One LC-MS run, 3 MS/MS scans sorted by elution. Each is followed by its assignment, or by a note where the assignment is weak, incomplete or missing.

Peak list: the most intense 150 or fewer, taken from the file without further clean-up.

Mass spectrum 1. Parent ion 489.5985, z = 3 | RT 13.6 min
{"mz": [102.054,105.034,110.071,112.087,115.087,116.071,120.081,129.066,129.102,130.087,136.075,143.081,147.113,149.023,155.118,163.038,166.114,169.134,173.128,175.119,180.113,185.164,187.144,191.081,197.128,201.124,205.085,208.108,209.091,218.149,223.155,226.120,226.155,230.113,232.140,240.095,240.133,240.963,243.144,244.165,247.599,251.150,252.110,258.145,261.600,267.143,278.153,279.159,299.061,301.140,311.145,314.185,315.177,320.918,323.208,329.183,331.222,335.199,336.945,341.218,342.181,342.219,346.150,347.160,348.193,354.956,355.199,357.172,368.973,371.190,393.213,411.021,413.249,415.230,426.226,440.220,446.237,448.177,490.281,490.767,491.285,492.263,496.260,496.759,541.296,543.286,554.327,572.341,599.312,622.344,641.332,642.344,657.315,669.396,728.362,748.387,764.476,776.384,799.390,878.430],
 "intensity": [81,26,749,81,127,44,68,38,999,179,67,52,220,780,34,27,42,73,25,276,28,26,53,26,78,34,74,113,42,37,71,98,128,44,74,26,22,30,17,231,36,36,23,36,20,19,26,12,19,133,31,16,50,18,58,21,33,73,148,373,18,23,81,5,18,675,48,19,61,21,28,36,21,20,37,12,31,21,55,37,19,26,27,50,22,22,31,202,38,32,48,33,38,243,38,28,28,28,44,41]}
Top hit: QPHIIHAHSDRR (possible) or VKKDDAQQVNPPK (unlikely)
Another sequence also explains some of the peaks.
Labelled peaks (top candidate): 110.071 (immonium H), 112.087 (immonium R-NH3), 166.114 (y2^2+), 175.119 (y1), 208.108 (b2-H2O), 209.091 (b2-NH3), 226.120 (b2), 267.143 (y4^2+), 331.222 (y2), 346.150 (b3-NH3), 355.199 (b6-NH3^2+), 371.190 (y6^2+), 496.260 (y8^2+), 878.430 (y7)

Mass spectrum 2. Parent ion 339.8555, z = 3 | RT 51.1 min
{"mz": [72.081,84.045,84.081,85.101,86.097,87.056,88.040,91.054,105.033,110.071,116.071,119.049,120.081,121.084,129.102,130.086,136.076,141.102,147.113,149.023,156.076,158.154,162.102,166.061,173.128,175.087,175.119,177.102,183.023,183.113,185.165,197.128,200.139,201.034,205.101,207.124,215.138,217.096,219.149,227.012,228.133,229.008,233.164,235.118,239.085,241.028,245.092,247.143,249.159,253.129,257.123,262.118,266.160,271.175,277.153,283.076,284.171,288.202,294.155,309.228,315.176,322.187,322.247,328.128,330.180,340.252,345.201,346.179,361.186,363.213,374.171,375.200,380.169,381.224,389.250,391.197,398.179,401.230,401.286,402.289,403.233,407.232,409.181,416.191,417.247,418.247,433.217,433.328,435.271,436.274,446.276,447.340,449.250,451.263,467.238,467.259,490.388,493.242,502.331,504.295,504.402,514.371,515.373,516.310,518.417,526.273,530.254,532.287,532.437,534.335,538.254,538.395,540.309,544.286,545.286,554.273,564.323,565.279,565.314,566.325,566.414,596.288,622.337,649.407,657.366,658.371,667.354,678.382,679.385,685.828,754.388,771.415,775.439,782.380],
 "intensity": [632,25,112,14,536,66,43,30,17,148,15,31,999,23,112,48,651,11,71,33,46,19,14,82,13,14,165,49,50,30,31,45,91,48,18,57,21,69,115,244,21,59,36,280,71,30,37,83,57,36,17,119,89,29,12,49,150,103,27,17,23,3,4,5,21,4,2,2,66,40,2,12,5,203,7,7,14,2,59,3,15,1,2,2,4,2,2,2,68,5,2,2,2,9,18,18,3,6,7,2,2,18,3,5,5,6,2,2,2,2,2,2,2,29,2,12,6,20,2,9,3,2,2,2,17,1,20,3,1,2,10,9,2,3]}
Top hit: VFNLYPHK (confident)
Mass error: +0.3 ppm; Protein match: dihydropyrimidinase (G4VES1); Position in protein: 397-404
Labelled peaks: 72.081 (immonium V), 84.081 (immonium K-NH3), 86.097 (immonium L/I), 87.056 (immonium N), 110.071 (immonium H), 120.081 (immonium F), 121.084 (immonium F 13C), 129.102 (y1-H2O), 130.086 (y1-NH3), 136.076 (immonium Y), 147.113 (y1), 200.139 (internal NL-CO), 207.124 (internal PH-CO), 219.149 (a2), 228.133 (internal NL), 235.118 (internal PH), 247.143 (b2), 249.159 (internal LY-CO), 262.118 (internal FN), 266.160 (y2-H2O), 277.153 (internal LY), 284.171 (y2), 361.186 (b3), 363.213 (y3-H2O), 375.200 (internal FNL), 381.224 (y3), 391.197 (internal NLY), 398.179 (internal YPH), 526.273 (y4-H2O), 544.286 (y4), 545.286 (y4 13C), 657.366 (y5), 658.371 (y5 13C), 754.388 (y6-NH3), 771.415 (y6)

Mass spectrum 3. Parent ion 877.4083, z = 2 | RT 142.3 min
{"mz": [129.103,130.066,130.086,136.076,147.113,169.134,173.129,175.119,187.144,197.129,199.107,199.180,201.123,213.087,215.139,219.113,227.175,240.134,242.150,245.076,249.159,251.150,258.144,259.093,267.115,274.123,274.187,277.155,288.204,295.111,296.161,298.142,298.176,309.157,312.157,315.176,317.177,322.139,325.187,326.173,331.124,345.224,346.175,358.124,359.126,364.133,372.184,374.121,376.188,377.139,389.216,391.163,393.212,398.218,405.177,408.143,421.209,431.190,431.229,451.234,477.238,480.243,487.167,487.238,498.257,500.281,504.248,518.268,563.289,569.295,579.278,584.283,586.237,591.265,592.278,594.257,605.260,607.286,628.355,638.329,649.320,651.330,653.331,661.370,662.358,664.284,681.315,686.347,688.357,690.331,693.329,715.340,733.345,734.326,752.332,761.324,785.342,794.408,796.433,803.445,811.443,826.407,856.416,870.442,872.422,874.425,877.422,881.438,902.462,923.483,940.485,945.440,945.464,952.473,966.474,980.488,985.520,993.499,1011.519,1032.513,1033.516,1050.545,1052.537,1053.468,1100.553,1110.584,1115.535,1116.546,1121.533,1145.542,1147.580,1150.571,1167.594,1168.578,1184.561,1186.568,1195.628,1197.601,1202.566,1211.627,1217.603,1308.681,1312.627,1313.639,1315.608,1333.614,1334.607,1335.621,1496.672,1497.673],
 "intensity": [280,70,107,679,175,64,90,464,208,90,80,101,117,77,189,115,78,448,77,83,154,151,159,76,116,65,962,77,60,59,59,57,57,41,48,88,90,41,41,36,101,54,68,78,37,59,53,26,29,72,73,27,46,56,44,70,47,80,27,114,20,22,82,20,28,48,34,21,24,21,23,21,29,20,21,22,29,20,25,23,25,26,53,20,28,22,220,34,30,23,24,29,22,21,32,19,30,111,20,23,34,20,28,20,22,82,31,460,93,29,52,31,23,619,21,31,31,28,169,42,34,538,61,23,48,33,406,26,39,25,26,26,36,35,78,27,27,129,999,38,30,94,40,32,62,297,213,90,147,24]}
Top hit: GSLYMSYASIYEDVR (confident)
Mass error: -0.5 ppm; Protein match: Putative cytosolic purine 5-nucleotidase (A0A3Q0KP95); Position in protein: 178-192
Labelled peaks: 136.076 (immonium Y), 173.129 (internal SL-CO), 175.119 (y1), 201.123 (internal SL), 240.134 (b3-H2O), 245.076 (internal ED), 249.159 (internal LY-CO), 258.144 (b3), 267.115 (internal YM-CO), 274.187 (y2), 277.155 (internal LY), 295.111 (internal YM), 322.139 (internal SYA), 372.184 (y3-NH3), 389.216 (y3), 393.212 (a4), 408.143 (internal YED), 421.209 (b4), 664.284 (y5-NH3), 681.315 (y5), 794.408 (y6), 881.438 (y7), 952.473 (y8), 1115.535 (y9), 1116.546 (y9 13C), 1184.561 (y10-H2O), 1202.566 (y10), 1315.608 (y11-H2O), 1333.614 (y11), 1334.607 (y11 13C), 1335.621 (y11 13C2), 1496.672 (y12), 1497.673 (y12 13C)

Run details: Sample species: Schistosoma mansoni. Conditions of this sample: material: male posterior third (back end); time: adult, 45 days after mouse infection; sex: male. Proteins were cut into peptides with trypsin.